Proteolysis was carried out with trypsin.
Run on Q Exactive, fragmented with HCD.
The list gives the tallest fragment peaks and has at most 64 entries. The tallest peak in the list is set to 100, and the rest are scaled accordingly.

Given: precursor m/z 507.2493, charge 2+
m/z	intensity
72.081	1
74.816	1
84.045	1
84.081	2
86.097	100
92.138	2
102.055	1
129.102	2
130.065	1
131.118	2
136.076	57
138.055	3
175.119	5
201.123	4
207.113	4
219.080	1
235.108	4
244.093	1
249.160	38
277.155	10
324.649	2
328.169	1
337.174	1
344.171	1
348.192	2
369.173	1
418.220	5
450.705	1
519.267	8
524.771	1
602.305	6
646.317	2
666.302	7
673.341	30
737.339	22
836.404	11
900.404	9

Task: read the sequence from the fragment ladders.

The precursor ion at m/z 507.2493 carries charge 2+, so its neutral mass is 1012.484 Da.

Stepping through the y ions from the C-terminus, beginning from water plus a proton (19.018):
y1 175.119: +156.101 = R
y3 418.220: +243.101 = a gap that may be D + Q, or E + N, or G + W (this step gives no order)
y4 519.267: +101.047 = T
y5 666.302: +147.035 = M(+15.99)
y6 737.339: +71.037 = A
y7 900.404: +163.065 = Y
MH+ - last y ion: 113.09 = L/I

b series, N-terminal residue first, counted from a proton (1.007):
b2 277.155: +276.148 = a gap that may be L/I + Y (this step gives no order)
b3 348.192: +71.037 = A

Reading, N- to C-terminus: LYAM[+15.9949]T(243.101 Da)R (unresolved stretches are given as masses). Mass does not tell L from I, so L stands for either.

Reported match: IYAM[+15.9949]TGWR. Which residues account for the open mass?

- GW: calculated 243.101, observed 243.101
Calculated mass 1012.480 Da; observed 1012.484 Da.

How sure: near certain
Explained peaks: 86.097: immonium L/I | 136.076: immonium Y | 249.160: a2 | 673.341: y6-CH4SO | 737.339: y6 | 836.404: y7-CH4SO | 277.155: b2 | 900.404: y7 | 519.267: y4 | 666.302: y5 | 602.305: y5-CH4SO | 418.220: y3 | 175.119: y1 | 207.113: int(YA-CO) | 235.108: int(YA) | 348.192: b3 | 324.649: y5-H2O²⁺ | 219.080: int(AM[+15.9949]) | 450.705: y7²⁺ | 344.171: y2-NH3 | 337.174: y6-CH4SO²⁺ | 369.173: y6²⁺